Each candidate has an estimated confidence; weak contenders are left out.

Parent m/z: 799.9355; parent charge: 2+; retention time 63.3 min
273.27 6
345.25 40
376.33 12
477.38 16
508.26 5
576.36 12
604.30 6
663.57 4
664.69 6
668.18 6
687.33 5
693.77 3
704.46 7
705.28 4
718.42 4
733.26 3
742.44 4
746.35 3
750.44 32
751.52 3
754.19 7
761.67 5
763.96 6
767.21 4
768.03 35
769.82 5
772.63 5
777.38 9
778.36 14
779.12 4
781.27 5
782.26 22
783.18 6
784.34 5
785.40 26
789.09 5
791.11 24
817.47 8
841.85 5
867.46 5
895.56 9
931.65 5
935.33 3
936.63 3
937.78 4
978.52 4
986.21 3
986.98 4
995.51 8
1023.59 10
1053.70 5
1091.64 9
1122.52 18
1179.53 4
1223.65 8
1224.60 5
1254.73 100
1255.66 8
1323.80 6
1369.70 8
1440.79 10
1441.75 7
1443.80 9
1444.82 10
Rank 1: [TMT6plex]-N[Deamidated]YC[Carbamidomethyl]NIQVTK[TMT6plex]
ID confidence: firm
Other candidates: nothing close
Modifications: a TMT 6/10/11-plex tag on the N-terminus, deamidation on N1, carbamidomethylation on C3 and a TMT 6/10/11-plex tag on K9 | Formula: C64[13C]8H117N15[15N]2O21S | Calculated mass: 1597.8540 Da | Intensity explained: 53% | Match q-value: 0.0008 | Protein match: Coatomer subunit delta (ARCN1, P48444) | Position in protein: 477-485 | Measured neutral mass: 1597.856 Da | Order not fixed by the main ion series: none
Assignments: [(345.25, "b_1"), (376.33, "y_1"), (477.38, "y_2"), (508.26, "b_2"), (576.36, "y_3"), (704.46, "y_4"), (705.28, "y_4 iso1"), (782.26, "b_4"), (783.18, "b_4 iso1"), (791.11, "prec-H2O++"), (817.47, "y_5"), (867.46, "a_5"), (895.56, "b_5"), (931.65, "y_6"), (995.51, "a_6"), (1023.59, "b_6"), (1091.64, "y_7"), (1122.52, "b_7"), (1223.65, "b_8"), (1224.60, "b_8 iso1"), (1254.73, "y_8"), (1255.66, "y_8 iso1")]

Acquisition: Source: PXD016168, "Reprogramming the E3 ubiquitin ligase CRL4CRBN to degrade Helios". Sample origin: Homo sapiens. The peptides come from proteins digested with trypsin. Note that the data were acquired on Orbitrap Fusion Lumos with CID fragmentation. The fragment scans are low resolution (about ±0.5 m/z).